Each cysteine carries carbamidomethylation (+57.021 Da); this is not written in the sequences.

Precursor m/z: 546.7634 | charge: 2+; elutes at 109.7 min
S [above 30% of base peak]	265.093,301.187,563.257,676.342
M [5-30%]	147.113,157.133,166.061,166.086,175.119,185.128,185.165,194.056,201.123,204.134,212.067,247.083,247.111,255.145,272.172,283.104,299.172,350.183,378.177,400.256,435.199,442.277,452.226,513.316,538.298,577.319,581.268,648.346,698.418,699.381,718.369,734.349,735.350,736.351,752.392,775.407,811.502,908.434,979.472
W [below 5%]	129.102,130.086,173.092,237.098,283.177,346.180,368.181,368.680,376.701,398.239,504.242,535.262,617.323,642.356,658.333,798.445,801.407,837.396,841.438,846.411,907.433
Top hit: VM(ox)VICSDPR (prob. 90%)
PTMs: oxidation on M2
Calculated mass: 1091.5104 Da
Precursor error: +1.7 ppm
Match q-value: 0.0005
Taxon: Mycobacterium tuberculosis
Observed mass: 1091.512 Da
Annotation: y1+ +R 175.119, y2+ +P 272.172, y7+ 846.411, b2+ +VM(ox) 247.111, b3+ +V 346.180, y2-NH3+ 255.145

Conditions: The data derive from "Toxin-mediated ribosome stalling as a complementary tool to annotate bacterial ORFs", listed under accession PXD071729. Derived from Mycobacterium tuberculosis H37Rv. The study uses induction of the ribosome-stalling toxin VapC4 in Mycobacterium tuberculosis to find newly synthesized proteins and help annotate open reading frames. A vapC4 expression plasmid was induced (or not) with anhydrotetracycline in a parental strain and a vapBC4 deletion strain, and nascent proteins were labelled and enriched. Digestion enzyme: trypsin. Instrument for these spectra: Orbitrap Eclipse.